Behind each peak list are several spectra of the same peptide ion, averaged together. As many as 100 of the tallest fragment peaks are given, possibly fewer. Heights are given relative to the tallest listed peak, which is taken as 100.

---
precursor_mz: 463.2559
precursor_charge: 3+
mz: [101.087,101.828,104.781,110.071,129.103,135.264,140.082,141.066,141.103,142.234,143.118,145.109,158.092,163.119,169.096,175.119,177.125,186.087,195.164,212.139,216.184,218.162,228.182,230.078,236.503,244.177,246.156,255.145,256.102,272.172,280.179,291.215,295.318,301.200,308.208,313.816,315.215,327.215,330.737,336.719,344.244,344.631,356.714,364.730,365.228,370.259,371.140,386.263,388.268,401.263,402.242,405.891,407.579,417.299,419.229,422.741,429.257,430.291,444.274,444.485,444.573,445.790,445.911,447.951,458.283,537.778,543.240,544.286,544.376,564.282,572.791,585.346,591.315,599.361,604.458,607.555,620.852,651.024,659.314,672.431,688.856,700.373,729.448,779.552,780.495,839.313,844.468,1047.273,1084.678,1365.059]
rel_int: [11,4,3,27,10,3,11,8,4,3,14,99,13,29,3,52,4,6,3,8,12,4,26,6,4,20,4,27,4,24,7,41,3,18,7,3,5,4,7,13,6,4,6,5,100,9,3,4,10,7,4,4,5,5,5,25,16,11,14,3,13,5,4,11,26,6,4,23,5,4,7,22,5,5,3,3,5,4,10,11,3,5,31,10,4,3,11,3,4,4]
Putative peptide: (itraq4)-VANDDGGAK(itraq4)PR
Estimated confidence: 99%
Lower-ranked matches: none
Modified residues: an iTRAQ 4-plex tag on the N-terminus and an iTRAQ 4-plex tag on K9 | Chemical formula: C52[13C]6H98N18[15N]2O19 | Share of listed intensity explained: 55% | Bonds covered: 10 of 10
Matched peaks: 145.11 whole tag, 158.09 y1-NH3, 175.12 y1, 186.09 AN internal, 216.18 a1, 230.08 ND internal, 244.18 b1, 255.15 y2-NH3, 272.17 y2, 308.21 y4++, 315.22 b2, 336.72 y5++, 344.24 AK(itraq4) internal, 356.71 y6-NH3++, 365.23 y6++, 370.26 K(itraq4)P internal, 401.26 a3, 422.74 y7++, 429.26 b3, 458.28 GGAK(itraq4) internal, 544.29 b4, 544.38 y3, 564.28 y10-NH3++, 572.79 y10++, 659.31 b5, 672.43 y5, 729.45 y6, 844.47 y7

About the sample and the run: Organism of origin: Arabidopsis thaliana. Fragmentation used: HCD.